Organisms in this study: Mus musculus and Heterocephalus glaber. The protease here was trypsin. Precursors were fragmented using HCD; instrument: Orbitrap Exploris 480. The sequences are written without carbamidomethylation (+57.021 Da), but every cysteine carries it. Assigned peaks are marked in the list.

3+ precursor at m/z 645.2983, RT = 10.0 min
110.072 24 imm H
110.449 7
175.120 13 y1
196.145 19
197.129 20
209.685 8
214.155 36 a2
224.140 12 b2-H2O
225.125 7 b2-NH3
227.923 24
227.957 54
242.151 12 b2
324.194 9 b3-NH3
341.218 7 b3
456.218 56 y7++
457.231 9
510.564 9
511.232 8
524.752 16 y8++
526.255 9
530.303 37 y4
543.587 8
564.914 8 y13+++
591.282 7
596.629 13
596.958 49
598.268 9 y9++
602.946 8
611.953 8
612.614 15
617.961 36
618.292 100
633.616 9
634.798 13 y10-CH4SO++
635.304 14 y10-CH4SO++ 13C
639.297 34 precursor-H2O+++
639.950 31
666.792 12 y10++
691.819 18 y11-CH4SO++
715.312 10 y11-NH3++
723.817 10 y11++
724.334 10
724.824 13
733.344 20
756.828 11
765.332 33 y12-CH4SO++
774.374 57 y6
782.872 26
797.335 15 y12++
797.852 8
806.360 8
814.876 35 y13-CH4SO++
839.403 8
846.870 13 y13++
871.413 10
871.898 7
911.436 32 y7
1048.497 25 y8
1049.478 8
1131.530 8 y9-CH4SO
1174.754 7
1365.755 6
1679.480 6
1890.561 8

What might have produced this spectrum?
QLVM(ox)NHM(ox)HHEDQQVR [0.99]